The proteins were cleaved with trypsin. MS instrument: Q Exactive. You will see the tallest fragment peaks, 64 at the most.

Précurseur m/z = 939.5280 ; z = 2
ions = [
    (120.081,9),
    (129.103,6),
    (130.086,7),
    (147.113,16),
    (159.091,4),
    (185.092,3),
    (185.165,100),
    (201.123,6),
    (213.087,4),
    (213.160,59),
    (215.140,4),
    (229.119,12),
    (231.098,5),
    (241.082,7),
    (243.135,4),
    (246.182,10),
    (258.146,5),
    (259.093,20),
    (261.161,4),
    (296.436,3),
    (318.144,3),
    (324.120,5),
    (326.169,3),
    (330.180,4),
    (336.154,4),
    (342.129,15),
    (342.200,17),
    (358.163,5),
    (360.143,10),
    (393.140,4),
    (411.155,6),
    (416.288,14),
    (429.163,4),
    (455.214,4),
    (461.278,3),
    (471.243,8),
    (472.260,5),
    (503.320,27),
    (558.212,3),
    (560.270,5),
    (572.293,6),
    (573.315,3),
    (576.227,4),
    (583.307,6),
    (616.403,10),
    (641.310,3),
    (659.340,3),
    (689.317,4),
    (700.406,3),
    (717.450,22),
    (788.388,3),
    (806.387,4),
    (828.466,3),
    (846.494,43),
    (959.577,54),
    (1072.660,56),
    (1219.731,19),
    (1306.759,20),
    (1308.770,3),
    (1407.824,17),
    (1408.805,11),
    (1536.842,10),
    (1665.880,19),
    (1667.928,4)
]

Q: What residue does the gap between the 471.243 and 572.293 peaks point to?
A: The gap comes to 101.050. The residue that fits is threonine (T), residue mass 101.048.

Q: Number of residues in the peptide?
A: It contains 17 residues.

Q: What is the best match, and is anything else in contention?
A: LVEETSFLIETLSGLVK (confidence 99%)

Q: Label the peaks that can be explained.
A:
120.081 → imm(F)
129.103 → y1-H2O
130.086 → y1-NH3
147.113 → y1
185.165 → a2
201.123 → int LS
213.087 → int ET-H2O
213.160 → b2
215.140 → int TL
229.119 → int VE
231.098 → int ET
241.082 → int EE-H2O
243.135 → int IE
246.182 → y2
258.146 → int LSG
259.093 → int EE
261.161 → int FL
318.144 → int TSF-H2O
336.154 → int TSF
342.129 → int EET-H2O
342.200 → b3
358.163 → int VEE
360.143 → int EET
416.288 → y4
461.278 → int SFLI
471.243 → b4
503.320 → y5
572.293 → b5
616.403 → y6
641.310 → b6-H2O
717.450 → y7
788.388 → b7-H2O
806.387 → b7
846.494 → y8
959.577 → y9
1072.660 → y10
1219.731 → y11
1306.759 → y12
1407.824 → y13
1536.842 → y14
1665.880 → y15

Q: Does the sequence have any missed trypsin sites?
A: It has none.

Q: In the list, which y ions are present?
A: y1, y2, y4, y5, y6, y7, y8, y9, y10, y11, y12, y13, y14 and y15.